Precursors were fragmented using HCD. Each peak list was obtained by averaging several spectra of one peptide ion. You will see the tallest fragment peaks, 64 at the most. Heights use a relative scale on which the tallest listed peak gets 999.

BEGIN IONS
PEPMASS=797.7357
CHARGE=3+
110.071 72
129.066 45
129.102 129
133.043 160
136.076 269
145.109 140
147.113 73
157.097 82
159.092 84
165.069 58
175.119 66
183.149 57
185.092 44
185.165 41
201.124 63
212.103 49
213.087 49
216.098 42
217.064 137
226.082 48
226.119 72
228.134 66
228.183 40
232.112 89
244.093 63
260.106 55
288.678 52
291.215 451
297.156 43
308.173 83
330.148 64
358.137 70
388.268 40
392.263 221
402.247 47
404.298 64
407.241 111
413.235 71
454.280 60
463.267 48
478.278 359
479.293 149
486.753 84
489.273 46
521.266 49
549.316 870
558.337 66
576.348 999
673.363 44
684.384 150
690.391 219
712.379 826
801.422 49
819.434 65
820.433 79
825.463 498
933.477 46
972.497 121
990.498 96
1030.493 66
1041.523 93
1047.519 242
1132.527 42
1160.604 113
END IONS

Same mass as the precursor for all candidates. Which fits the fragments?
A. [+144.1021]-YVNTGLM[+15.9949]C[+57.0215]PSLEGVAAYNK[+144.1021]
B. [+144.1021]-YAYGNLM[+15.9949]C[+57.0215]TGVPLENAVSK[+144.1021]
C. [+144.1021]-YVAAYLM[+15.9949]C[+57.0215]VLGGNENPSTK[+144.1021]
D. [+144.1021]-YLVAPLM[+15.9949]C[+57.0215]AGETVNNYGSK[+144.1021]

Selected: C, [+144.1021]-YVAAYLM[+15.9949]C[+57.0215]VLGGNENPSTK[+144.1021]. Matched b and y ions per candidate: 4 for A, 2 for B, 19 for C and 3 for D.

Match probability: 0.99
Peak identities: {"133.04": "imm C(cam)", "136.08": "imm Y", "145.11": "whole tag", "157.10": "internal-PS-28", "185.09": "internal-PS", "212.10": "internal-NP", "216.10": "internal-NE-28", "226.08": "internal-NE-18", "228.13": "internal-LGG", "232.11": "internal-C[+57.0215]V-28", "244.09": "internal-NE", "260.11": "internal-C[+57.0215]V", "288.68": "y4^2", "291.22": "y1", "308.17": "b1", "358.14": "internal-NEN", "392.26": "y2", "407.24": "b2", "478.28": "b3", "479.29": "y3", "549.32": "b4", "558.34": "y4-18", "576.35": "y4", "673.36": "y5-17", "684.38": "a5", "690.39": "y5", "712.38": "b5", "801.42": "y6-18", "819.43": "y6", "825.46": "b6", "933.48": "y7", "972.50": "b7", "990.50": "y8", "1030.49": "y9-17", "1047.52": "y9", "1132.53": "b8", "1160.60": "y10"}